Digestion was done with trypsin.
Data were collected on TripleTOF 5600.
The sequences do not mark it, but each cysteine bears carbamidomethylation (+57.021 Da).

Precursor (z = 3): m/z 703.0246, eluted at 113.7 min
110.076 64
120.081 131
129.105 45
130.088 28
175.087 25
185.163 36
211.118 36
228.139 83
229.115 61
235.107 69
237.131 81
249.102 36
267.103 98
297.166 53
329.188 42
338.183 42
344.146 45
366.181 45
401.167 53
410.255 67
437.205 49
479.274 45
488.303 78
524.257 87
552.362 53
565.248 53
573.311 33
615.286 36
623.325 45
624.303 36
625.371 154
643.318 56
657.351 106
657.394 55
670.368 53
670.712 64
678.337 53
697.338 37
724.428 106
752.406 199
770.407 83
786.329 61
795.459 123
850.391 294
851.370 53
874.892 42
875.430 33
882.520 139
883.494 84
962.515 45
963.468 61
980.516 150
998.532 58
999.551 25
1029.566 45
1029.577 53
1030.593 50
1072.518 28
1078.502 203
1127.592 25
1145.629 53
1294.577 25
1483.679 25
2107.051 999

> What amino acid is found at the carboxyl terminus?
It is lysine (K).

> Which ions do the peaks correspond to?
y4: 488.30
y5 +H: 625.37
y6 +V: 724.43
y7 +A: 795.46
y8 +S: 882.52
y9 +F: 1029.58
b5: 565.25
b6 +L: 678.34
b8 +GD: 850.39
b9 +L: 963.47
b10 +D: 1078.50
b16(2+): 874.89
y1-NH3: 130.09
b2-NH3: 211.12
b3-H3PO4: 297.17
b4-H3PO4: 410.26
b8-H3PO4: 752.41
b10-H3PO4: 980.52
b11-H3PO4: 1127.59
b12-H2O: 1294.58
b13-H3PO4(2+): 643.32
precursor-H3PO4(3+): 670.37
precursor-NH3(3+): 697.34
precursor: 2107.05
internal FS: 235.11
internal DLD: 344.15
internal VHE: 366.18
internal GDLD: 401.17
immonium F: 120.08

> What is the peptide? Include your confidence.
ARS[+79.9663]LGLGDLDFSAVHEVLK
Chance of being right: 99%

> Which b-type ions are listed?
b5, b6, b8, b9, b10 and b16.

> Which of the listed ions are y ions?
y4, y5, y6, y7, y8 and y9.

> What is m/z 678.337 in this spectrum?
m/z: 678.337 | Ion: b6 | Description: the first 6 residues (ARSLGL), charge 1+